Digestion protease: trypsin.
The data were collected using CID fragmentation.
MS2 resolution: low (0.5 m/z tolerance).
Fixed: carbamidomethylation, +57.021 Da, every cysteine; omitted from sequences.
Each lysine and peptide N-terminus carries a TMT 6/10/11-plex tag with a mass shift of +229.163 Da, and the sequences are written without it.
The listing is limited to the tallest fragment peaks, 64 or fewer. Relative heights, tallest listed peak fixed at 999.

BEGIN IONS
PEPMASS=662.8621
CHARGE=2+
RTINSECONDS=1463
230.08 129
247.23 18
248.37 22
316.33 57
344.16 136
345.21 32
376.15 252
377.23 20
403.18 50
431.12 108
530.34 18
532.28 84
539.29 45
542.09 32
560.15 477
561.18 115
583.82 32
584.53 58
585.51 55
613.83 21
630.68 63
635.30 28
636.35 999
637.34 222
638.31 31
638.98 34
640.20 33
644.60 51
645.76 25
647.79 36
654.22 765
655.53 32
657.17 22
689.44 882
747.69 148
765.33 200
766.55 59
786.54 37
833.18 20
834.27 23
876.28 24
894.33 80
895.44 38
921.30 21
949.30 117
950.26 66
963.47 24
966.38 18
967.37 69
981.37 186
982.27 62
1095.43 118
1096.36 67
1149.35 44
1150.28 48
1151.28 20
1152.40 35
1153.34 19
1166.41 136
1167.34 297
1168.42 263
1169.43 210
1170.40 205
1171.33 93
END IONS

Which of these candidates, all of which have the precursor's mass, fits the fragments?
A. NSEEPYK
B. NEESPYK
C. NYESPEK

A, which is NSEEPYK. b and y ion matches: 12 for A, 8 for B and 7 for C.

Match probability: 99%
Fragment annotation: y1 (376.15) | y2 (539.29) | y3 (636.35) | y4 (765.33) | y5 (894.33) | y6 (981.37) | b1 (344.16) | b2 (431.12) | b3 (560.15) | b6 (949.30) | y5-H2O (876.28) | y6-H2O (963.47) | b3-H2O (542.09) | a2 (403.18) | a3 (532.28) | a6 (921.30) | parent-H2O²⁺ (654.22) | y1 13C (377.23) | b3 13C (561.18) | y3 13C (637.34) | y5 13C (895.44) | b6 13C (950.26) | y6 13C (982.27)